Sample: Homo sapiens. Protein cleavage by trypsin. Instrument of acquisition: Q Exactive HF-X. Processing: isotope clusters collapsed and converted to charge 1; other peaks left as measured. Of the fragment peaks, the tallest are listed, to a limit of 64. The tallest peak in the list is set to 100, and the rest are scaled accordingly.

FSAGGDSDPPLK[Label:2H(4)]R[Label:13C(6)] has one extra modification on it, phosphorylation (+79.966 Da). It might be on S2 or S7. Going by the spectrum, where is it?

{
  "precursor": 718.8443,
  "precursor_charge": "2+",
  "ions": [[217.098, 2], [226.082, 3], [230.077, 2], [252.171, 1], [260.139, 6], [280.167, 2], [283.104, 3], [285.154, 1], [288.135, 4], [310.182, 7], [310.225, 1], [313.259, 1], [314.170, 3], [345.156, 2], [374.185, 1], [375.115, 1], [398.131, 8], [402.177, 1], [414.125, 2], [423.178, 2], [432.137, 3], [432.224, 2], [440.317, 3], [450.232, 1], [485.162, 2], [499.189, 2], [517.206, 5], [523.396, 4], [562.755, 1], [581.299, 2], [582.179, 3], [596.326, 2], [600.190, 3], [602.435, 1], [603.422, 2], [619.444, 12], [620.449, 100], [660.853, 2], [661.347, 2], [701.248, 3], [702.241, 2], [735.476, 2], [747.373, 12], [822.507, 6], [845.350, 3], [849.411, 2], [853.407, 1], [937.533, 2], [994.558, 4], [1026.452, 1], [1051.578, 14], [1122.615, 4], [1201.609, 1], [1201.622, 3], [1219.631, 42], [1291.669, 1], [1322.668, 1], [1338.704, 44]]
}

Supporting ion data: y7 at 822.507, y9 at 994.558 and y10 at 1051.578. Fit: S2, not S7. The modification resides on S2; written in full, FS[Phospho]AGGDSDPPLK[Label:2H(4)]R[Label:13C(6)].

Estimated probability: 99%
Peak annotations: 217.098 (b2-H3PO4), 230.077 (internal-GGD), 288.135 (b3-H3PO4), 313.259 (y2), 345.156 (b4-H3PO4), 375.115 (internal-GDSD), 402.177 (b5-H3PO4), 440.317 (internal-PPLK[Label:2H(4)]), 517.206 (b6-H3PO4), 523.396 (y4), 596.326 (y12-H3PO4^2), 603.422 (y5-NH3), 620.449 (y5), 735.476 (y6), 822.507 (y7), 937.533 (y8), 994.558 (y9), 1026.452 (b11-H3PO4), 1051.578 (y10), 1122.615 (y11)